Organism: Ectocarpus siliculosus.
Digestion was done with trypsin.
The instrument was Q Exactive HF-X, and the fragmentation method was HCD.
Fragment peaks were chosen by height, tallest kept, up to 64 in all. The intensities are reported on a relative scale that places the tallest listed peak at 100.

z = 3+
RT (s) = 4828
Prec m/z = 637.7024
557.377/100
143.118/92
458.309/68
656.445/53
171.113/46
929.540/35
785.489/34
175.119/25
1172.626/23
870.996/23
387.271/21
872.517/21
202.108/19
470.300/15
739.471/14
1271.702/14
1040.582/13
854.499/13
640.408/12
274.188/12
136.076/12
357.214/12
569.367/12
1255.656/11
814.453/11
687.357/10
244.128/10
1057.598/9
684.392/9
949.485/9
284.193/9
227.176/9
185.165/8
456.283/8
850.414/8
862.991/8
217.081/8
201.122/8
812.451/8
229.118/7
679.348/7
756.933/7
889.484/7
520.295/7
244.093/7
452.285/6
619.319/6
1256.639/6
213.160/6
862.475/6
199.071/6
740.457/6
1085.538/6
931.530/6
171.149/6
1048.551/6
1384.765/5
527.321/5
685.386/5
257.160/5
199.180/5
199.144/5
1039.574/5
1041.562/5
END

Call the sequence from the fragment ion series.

Neutral precursor mass: 1910.085 Da, from m/z 637.7024 at charge 3+.

y ladder, read from the C-terminal end, beginning with water plus a proton (19.018):
y1 175.119: +156.101 = R
y2 274.188: +99.069 = V
y3 387.271: +113.083 = L/I
y4 458.309: +71.038 = A
y5 557.377: +99.068 = V
y6 656.445: +99.068 = V
y7 785.489: +129.044 = E
y8 872.517: +87.028 = S
y9 929.540: +57.023 = G
y10 1057.598: +128.058 = Q
y11 1172.626: +115.028 = D
y12 1271.702: +99.076 = V
Delta mass, final y ion to intact peptide (MH+): 639.39 = unidentified residues

b series read N-terminus first; origin at a proton (1.007):
b2 171.113: +170.106 = a gap consistent with A + V, or G + L/I
b3 284.193: +113.080 = L/I
b5 527.321: +243.128 = a gap consistent with D + K, or R + S
b6 640.408: +113.087 = L/I
b7 739.471: +99.063 = V
b8 854.499: +115.028 = D
b10 1039.574: +185.075 = a gap consistent with A + N, or G + Q
b12 1255.656: +216.082 = a gap consistent with D + T, or E + S

That gives {170.106}L{243.128}LVDQGSEVVALVR; these steps do not settle the rest. Each L may be isoleucine.

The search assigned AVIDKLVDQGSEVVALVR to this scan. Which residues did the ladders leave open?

170.106 Da is AV, whose residues add up to 170.106.
243.128 Da is DK, whose residues add up to 243.122.
The whole peptide comes to 1910.084 Da, against 1910.085 measured.

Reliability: 99%
Annotated peaks: {"143.12": "a2", "171.11": "b2", "171.15": "internal VV-28", "175.12": "y1", "185.17": "internal VI-28", "199.07": "internal SE-18", "199.14": "internal VV", "201.12": "internal ID-28", "213.16": "internal VI", "217.08": "internal SE", "229.12": "internal ID", "244.09": "internal DQ", "244.13": "internal DK", "257.16": "y2-17", "274.19": "y2", "284.19": "b3", "357.21": "internal IDK", "387.27": "y3", "456.28": "internal VIDK", "458.31": "y4", "470.30": "internal IDKL", "520.30": "b10(2+)", "527.32": "b5", "557.38": "y5", "619.32": "b12-18(2+)", "640.41": "b6", "656.45": "y6", "739.47": "b7", "756.93": "y14(2+)", "785.49": "y7", "814.45": "y15(2+)", "854.50": "b8", "862.48": "y16-17(2+)", "871.00": "y16(2+)", "872.52": "y8", "929.54": "y9", "1039.57": "b10", "1040.58": "y10-17", "1057.60": "y10", "1172.63": "y11", "1255.66": "b12", "1271.70": "y12", "1384.77": "y13"}